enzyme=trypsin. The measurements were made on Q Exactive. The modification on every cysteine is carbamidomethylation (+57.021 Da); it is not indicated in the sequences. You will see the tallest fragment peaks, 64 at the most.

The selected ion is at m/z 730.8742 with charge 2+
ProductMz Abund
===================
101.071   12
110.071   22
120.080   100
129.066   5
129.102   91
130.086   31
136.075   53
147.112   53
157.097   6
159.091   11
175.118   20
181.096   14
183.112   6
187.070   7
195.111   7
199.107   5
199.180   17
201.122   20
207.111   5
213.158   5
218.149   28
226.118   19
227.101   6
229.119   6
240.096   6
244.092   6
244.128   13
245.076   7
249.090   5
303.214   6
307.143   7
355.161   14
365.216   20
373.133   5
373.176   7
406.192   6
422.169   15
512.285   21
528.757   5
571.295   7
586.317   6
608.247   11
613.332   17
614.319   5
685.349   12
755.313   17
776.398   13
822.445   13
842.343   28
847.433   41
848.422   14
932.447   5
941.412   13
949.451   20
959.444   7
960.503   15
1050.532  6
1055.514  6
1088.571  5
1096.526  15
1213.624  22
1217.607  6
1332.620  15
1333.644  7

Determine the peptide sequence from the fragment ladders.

Precursor: m/z 730.8742; charge: 2+; neutral mass: 1459.734 Da.

Stepping through the y ions from the C-terminus, beginning from water plus a proton (19.018):
y1 147.112: +128.094 = K
y2 218.149: +71.037 = A
y3 365.216: +147.067 = F
y4 512.285: +147.069 = F
y5 613.332: +101.047 = T
y6 776.398: +163.066 = Y
y7 847.433: +71.035 = A
y8 960.503: +113.070 = L/I
y9 1088.571: +128.068 = Q
y10 1217.607: +129.036 = E
Last y ion to whole peptide (MH+): 243.13 = possibly D + K, or R + S (order not shown)

With a proton (1.007) as the starting point, the b ladder from the N-terminus reads:
b2 244.128: +243.121 = possibly D + K, or G + W, or R + S (order not shown)
b3 373.176: +129.048 = E
b5 614.319: +241.143 = possibly L/I + Q (order not shown)
b6 685.349: +71.030 = A
b7 848.422: +163.073 = Y
b8 949.451: +101.029 = T
b9 1096.526: +147.075 = F
The last b ion falls 346.20 short of MH+ minus water, which corresponds to a gap, not read here

Sequence with mass gaps: <gap 243.121>EQLAYTFFAK. Read L as L or I.

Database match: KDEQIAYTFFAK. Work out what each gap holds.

KD weighs 243.122, for the gap of 243.121.
The whole peptide comes to 1459.735 Da, against 1459.734 measured.

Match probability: 99%
Identified fragments:
147.112 y1
218.149 y2
365.216 y3
512.285 y4
613.332 y5
776.398 y6
847.433 y7
960.503 y8
1088.571 y9
1217.607 y10
244.128 b2
373.176 b3
614.319 b5
685.349 b6
848.422 b7
949.451 b8
1096.526 b9
129.102 y1-H2O
130.086 y1-NH3
201.122 y2-NH3
226.118 b2-H2O
227.101 b2-NH3
355.161 b3-H2O
586.317 a5
245.076 internal-DE
373.133 internal-DEQ
101.071 imm(Q)
120.080 imm(F)
136.075 imm(Y)